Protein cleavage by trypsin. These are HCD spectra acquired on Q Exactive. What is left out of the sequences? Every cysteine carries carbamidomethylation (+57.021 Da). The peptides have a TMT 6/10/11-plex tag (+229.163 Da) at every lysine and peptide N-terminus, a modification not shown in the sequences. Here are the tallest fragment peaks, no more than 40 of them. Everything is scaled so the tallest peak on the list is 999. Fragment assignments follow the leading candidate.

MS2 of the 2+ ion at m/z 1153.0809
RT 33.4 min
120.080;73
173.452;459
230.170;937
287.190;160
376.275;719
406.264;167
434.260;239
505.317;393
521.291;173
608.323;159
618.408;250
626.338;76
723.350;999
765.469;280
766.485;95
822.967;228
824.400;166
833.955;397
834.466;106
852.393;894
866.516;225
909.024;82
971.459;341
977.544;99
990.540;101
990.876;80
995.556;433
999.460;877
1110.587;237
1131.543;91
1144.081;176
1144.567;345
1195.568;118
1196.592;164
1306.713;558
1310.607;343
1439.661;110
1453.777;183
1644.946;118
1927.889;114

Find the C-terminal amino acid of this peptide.
Lysine (K).

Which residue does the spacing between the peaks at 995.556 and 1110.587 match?
That is a gap of 115.031, so it matches aspartate (D) (residue mass 115.027).

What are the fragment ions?
* 376.28 = y1
* 505.32 = y2
* 765.47 = y4
* 866.52 = y5
* 995.56 = y6
* 1110.59 = y7
* 1306.71 = y9
* 1453.78 = y10
* 287.19 = b1
* 434.26 = b2
* 521.29 = b3
* 608.32 = b4
* 723.35 = b5
* 852.39 = b6
* 999.46 = b7
* 1310.61 = b10
* 1439.66 = b11
* 977.54 = y6-H2O
* 406.26 = a2
* 824.40 = a6
* 971.46 = a7
* 1144.08 = p-H2O++
* 1144.57 = p-NH3++
* 120.08 = immonium F
* 230.17 = cleaved tag

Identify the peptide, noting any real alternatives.
GFSSDEFPVDETFLEK
Est. probability: 0.99